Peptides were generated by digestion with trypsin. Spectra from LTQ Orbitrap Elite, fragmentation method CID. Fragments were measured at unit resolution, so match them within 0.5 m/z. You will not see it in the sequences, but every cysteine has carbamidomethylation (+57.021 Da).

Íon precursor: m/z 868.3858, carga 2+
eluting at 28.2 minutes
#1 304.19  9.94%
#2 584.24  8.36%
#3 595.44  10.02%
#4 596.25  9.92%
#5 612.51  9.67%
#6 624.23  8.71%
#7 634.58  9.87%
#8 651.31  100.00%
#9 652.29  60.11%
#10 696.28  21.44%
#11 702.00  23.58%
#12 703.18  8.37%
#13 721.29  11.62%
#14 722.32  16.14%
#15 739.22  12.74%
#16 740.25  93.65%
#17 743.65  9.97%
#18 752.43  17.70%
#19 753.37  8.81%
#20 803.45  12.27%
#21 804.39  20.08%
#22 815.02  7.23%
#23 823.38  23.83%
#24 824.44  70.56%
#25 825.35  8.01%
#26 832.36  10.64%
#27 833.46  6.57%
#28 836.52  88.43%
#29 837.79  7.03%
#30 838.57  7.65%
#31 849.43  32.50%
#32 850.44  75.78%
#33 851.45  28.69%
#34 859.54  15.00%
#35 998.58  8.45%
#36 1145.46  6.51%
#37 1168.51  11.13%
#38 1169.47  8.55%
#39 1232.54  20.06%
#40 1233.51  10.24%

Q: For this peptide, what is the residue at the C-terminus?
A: That is arginine (R).

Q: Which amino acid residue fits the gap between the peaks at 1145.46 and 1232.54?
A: They sit 87.08 apart, and that matches serine (S) (residue mass 87.03).

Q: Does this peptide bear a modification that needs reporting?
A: Yes. Modification(s): oxidation on M7.

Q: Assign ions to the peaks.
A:
y6 824.44
y12^2 702.00
y10 1232.54
y13^2 752.43
parent-H2O^2 859.54
y10 13C 1233.51
y4 595.44
y8 998.58
y9 1145.46

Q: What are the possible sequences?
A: TMTAVSM[Oxidation]SSNDEYKR
Estimated confidence: confident, 99%
Alternatives: none

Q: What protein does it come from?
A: Ornithine aminotransferase (rocD, A0A7V9Z6H2), residues 145 to 159.